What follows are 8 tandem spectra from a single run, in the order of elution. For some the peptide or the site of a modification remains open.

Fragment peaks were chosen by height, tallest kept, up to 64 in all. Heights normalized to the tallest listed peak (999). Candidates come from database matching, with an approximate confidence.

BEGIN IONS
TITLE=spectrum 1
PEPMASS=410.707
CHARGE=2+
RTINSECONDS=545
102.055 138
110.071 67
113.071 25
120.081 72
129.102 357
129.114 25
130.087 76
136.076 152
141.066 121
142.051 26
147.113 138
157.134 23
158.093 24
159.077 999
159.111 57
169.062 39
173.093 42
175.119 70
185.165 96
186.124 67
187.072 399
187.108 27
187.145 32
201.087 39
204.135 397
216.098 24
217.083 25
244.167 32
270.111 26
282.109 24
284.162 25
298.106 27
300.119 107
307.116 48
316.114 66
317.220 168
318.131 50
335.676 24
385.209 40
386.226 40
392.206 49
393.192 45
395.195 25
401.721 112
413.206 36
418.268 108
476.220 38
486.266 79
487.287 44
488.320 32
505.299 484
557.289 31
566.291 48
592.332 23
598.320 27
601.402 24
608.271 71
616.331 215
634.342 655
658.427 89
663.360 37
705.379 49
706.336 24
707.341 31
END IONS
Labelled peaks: nothing assigned
First choice: no confident match

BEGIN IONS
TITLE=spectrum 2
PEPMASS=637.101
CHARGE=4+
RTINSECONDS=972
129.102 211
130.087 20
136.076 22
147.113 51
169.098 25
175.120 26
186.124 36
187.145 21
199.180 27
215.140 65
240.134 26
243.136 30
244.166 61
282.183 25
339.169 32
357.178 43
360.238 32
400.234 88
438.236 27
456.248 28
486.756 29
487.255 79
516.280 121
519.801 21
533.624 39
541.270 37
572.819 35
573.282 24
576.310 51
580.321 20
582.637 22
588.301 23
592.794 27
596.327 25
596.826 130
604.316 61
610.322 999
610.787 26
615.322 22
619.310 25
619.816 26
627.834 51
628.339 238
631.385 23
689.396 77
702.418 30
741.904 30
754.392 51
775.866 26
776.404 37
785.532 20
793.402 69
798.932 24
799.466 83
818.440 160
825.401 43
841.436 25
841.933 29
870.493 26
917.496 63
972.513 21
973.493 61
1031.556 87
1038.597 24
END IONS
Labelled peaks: nothing assigned
First choice: no reliable match

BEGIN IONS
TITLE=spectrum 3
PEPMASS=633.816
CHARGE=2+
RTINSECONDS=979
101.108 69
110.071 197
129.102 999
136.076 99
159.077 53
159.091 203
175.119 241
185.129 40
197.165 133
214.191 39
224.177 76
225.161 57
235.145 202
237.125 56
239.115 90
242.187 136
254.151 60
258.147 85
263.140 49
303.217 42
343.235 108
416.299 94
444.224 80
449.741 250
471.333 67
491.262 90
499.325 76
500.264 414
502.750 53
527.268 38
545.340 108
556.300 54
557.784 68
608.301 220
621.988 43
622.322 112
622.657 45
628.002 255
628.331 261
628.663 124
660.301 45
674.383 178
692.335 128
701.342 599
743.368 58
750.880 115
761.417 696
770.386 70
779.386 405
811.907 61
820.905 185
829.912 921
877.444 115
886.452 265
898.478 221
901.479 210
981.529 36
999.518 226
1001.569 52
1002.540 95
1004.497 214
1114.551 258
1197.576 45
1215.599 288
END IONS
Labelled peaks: nothing assigned
First choice: unknown
A peptide near this m/z would explain some peaks: KLTGVWTDTHSEELKR/3 at m/z 634.00, with y1 175.119, b2 242.187, b3 343.235, y3 416.299, b5 499.325, y4 545.340, y5 674.383, y6 761.417, y7 898.478, b8 901.479, y8 999.518, y9 1114.551, y10 1215.599

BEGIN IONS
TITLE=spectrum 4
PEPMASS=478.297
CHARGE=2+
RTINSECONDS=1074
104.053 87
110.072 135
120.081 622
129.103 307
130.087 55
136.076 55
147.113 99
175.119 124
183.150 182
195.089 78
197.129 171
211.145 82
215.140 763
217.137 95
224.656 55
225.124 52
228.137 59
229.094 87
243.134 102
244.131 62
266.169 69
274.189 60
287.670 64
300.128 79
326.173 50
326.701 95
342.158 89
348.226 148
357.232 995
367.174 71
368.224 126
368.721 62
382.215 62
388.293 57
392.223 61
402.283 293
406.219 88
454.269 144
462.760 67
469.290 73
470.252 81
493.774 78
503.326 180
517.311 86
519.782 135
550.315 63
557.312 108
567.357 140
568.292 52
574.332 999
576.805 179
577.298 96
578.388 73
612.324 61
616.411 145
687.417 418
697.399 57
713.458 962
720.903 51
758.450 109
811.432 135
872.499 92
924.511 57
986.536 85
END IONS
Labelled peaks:
129.103: y1-H2O
130.087: y1-NH3
147.113: y1
215.140: a2
225.124: b2-H2O
243.134: b2
326.173: internal PID
348.226: y6-H2O^2
357.232: y6^2
388.293: y3
454.269: internal PIDK
469.290: precursor-H2O^2
713.458: y6
First choice: EIPIDKLK, 75%
Probably co-isolated: FGHKPLMINNAIGDKVR/4 at m/z 478.27, with y1 175.119, y2 274.189, b3 342.158, y3 402.283, b4 470.252, y4 517.311, y5 574.332, y6 687.417, y7 758.450, b7 811.432, y8 872.499, b8 924.511, y9 986.536

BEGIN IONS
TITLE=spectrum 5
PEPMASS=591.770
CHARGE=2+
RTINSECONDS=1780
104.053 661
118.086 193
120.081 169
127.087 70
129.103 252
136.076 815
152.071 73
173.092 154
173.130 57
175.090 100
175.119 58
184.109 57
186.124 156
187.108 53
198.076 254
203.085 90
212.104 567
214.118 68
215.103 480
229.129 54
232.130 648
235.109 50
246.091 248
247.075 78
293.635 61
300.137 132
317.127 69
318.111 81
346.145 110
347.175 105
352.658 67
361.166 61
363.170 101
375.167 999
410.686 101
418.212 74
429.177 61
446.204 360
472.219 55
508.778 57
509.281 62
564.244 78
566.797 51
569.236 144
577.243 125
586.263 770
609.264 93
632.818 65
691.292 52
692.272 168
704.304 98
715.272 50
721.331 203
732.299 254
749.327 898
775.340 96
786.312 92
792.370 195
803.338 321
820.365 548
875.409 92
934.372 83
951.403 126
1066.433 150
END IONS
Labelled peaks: nothing assigned
First choice: unassigned

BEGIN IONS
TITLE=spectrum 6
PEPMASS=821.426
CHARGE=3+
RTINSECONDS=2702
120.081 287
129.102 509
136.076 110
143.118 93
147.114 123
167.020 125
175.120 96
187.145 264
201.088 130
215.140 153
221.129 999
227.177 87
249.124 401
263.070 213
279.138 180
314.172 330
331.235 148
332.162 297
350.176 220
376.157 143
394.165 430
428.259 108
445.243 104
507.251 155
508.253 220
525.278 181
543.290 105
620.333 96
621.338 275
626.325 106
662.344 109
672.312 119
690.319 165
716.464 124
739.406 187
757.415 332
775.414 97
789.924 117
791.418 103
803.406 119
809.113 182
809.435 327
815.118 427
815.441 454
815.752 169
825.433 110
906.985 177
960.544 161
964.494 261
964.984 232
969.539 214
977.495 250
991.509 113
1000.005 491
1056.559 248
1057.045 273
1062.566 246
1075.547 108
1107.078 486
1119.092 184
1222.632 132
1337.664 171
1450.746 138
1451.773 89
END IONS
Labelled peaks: nothing assigned
First choice: unknown
A peptide near this m/z would explain some peaks: TFTIADYAKLDFDEDSGKIALK/3 at m/z 821.09, with y1 147.114, b2 249.124, y3 331.235, y7 716.464, y11 1222.632, y12 1337.664, y13 1450.746

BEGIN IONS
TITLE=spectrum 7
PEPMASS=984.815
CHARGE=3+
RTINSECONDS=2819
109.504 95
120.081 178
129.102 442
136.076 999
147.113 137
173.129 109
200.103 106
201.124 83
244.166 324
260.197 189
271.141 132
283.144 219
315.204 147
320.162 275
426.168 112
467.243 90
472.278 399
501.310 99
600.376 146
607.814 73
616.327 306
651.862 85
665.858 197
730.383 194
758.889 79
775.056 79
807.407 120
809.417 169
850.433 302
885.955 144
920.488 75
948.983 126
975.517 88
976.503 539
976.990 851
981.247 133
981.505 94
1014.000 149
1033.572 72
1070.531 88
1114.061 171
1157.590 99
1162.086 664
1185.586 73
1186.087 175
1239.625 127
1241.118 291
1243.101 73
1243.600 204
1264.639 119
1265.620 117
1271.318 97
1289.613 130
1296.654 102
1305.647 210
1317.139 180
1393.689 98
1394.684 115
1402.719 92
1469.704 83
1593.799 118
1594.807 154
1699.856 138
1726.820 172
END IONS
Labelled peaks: nothing assigned
First choice: no reliable match

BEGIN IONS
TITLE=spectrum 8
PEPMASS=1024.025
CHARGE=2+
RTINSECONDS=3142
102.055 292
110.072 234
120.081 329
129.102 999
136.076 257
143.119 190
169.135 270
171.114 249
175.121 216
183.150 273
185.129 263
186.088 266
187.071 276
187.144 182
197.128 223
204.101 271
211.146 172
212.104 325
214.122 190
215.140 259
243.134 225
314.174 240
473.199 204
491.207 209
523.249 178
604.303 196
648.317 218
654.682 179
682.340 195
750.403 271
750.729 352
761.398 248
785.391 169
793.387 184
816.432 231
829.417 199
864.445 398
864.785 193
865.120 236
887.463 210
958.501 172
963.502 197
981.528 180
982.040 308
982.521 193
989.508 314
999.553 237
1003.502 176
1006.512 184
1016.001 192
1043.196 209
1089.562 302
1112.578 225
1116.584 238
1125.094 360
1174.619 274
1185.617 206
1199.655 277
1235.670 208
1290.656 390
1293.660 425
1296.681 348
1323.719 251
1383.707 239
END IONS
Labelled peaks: nothing assigned
First choice: none found

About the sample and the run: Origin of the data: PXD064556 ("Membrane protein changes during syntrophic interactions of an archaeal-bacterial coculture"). Species in the dataset: Nitratidesulfovibrio vulgaris str. Hildenborough and Methanococcus maripaludis S2. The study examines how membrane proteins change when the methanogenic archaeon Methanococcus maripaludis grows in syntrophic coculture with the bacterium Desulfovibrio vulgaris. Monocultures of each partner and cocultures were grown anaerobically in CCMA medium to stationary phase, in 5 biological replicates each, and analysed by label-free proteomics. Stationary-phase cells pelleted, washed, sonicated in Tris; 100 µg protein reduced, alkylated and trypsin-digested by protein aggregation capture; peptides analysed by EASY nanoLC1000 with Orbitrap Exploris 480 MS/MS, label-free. Sample details: treatment: monoculture; material: whole cells; medium: CCMA medium, anaerobic, 37 °C; time: stationary phase. The proteins had been digested by trypsin. Precursors were fragmented using HCD; instrument: Orbitrap Exploris 480.